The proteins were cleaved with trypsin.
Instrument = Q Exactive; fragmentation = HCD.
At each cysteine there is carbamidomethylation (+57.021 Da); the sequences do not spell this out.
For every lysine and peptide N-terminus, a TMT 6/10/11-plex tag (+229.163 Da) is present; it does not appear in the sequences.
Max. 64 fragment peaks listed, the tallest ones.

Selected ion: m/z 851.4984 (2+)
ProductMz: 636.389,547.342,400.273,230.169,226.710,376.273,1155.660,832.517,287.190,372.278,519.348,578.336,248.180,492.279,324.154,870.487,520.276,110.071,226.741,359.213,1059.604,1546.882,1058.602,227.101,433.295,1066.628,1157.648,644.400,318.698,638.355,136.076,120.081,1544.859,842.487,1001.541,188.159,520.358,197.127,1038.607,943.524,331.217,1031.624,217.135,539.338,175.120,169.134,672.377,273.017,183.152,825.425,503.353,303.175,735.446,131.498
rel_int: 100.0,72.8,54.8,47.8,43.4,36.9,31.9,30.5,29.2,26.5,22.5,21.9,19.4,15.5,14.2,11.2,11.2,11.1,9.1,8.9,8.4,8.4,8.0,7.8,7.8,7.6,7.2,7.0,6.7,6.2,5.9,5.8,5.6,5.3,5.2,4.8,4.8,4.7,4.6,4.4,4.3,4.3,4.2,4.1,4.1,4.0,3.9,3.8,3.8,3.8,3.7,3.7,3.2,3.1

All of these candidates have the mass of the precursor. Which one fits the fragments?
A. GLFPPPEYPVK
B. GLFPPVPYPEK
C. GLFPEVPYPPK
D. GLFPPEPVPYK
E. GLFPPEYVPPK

D - GLFPPEPVPYK. Number of matched b and y ions: 9 for A, 8 for B, 8 for C, 14 for D and 10 for E.

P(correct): 0.99
Identified fragments: 120.08 F immonium, 136.08 Y immonium, 169.13 internal PV-CO, 197.13 internal PV, 227.10 internal PE, 230.17 whole tag, 287.19 b1, 324.15 internal PPE, 372.28 a2, 376.27 y1, 400.27 b2, 519.35 a3, 520.28 internal PPEPV, 520.36 a3 iso1, 539.34 y2, 547.34 b3, 578.34 y8++, 636.39 y3, 644.40 b4, 735.45 y4, 832.52 y5, 842.49 parent-H2O++, 870.49 b6, 1038.61 a8, 1058.60 y7, 1059.60 y7 iso1, 1066.63 b8, 1155.66 y8